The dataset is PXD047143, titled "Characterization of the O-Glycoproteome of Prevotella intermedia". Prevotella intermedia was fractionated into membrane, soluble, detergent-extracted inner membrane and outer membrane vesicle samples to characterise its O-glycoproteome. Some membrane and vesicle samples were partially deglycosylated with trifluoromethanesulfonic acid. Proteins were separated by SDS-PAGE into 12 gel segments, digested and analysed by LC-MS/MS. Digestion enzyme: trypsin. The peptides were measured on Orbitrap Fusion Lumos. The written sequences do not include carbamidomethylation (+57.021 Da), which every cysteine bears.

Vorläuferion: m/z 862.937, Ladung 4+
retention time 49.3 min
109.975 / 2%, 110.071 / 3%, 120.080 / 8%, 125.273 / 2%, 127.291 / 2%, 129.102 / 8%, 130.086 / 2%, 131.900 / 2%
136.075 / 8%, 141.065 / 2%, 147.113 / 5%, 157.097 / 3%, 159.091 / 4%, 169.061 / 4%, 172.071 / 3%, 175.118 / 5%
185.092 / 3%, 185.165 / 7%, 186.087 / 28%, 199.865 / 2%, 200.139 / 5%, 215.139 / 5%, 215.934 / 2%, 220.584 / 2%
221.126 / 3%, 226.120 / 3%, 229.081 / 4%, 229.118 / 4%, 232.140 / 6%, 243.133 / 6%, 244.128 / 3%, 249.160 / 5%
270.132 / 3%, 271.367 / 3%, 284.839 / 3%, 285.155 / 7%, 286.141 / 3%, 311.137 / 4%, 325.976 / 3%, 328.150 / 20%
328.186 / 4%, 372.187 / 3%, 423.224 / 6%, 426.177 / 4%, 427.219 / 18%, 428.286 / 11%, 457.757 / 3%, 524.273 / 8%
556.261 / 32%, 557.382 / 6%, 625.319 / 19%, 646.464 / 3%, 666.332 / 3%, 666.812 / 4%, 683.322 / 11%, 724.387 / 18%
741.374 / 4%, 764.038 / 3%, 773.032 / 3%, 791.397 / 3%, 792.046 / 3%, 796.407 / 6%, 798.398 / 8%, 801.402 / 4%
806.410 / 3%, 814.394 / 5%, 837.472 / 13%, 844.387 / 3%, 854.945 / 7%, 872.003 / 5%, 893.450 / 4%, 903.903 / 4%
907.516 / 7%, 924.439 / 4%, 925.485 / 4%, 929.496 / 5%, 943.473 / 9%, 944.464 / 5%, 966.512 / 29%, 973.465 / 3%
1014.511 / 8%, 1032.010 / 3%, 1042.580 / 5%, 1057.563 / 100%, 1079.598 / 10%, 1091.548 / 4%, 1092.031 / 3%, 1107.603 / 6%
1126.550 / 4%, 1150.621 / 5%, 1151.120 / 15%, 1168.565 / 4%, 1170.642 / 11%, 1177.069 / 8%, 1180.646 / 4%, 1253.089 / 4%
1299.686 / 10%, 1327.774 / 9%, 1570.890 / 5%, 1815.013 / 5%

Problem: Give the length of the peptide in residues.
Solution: 31 residues long.

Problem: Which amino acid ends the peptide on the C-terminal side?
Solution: Lysine, i.e. K.

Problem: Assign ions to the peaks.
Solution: 120.080 imm. F, 129.102 y1-H2O, 130.086 y1-NH3, 136.075 imm. Y, 147.113 y1, 185.165 a2, 285.155 internal NIG, 328.186 b3, 423.224 y3, 524.273 y4, 625.319 y5, 724.387 y6, 741.374 b12²⁺, 798.398 b13²⁺, 801.402 b7, 837.472 y7, 854.945 b14²⁺, 929.496 b8, 966.512 y8, 1042.580 b9, 1079.598 y9, 1091.548 b20²⁺, 1126.550 b21-NH3²⁺, 1177.069 b22-NH3²⁺, 1180.646 y10

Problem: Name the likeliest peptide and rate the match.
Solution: VLDKETDKIEYFNIGTGSGNSTLEIVTTFEK [99%]